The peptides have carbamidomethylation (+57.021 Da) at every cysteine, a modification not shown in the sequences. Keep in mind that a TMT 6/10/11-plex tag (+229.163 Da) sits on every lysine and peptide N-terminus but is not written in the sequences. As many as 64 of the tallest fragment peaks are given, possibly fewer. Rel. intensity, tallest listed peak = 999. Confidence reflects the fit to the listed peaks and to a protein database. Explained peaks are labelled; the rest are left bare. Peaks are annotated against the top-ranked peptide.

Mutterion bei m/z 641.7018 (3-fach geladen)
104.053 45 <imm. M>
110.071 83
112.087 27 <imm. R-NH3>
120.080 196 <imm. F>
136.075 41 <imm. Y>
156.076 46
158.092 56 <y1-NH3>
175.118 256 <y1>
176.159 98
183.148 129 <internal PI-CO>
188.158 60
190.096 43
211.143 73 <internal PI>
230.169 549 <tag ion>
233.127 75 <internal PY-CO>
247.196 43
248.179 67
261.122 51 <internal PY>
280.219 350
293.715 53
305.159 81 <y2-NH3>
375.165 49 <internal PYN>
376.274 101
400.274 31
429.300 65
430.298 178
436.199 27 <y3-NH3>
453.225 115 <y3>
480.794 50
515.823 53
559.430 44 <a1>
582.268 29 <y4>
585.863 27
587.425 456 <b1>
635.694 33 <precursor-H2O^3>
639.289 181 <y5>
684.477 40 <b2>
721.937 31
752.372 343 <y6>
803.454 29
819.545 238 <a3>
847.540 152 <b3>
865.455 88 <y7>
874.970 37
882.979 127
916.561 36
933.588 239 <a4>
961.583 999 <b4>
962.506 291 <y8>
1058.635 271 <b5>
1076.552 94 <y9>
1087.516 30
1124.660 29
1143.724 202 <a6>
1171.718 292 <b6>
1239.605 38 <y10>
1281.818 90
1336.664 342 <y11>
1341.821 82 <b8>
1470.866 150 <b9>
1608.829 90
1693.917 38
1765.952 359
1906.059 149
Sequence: KPYNPIIGEMFR (99%)
Modifications: only the fixed ones | Bonds covered: 10 of 11 | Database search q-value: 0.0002 | Protein: Oxysterol-binding protein (NEMVEDRAFT_v1g50345, A7SK18) | Order taken from the database: M10-F11

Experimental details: The analysed material came from Nematostella vectensis. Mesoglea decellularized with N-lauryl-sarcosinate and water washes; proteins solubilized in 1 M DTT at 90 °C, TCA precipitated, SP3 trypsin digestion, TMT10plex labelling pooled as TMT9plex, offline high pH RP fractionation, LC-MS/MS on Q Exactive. The sample: material: decellularized mesoglea (extracellular matrix). Digestion protease: trypsin. The measurements were made on Q Exactive.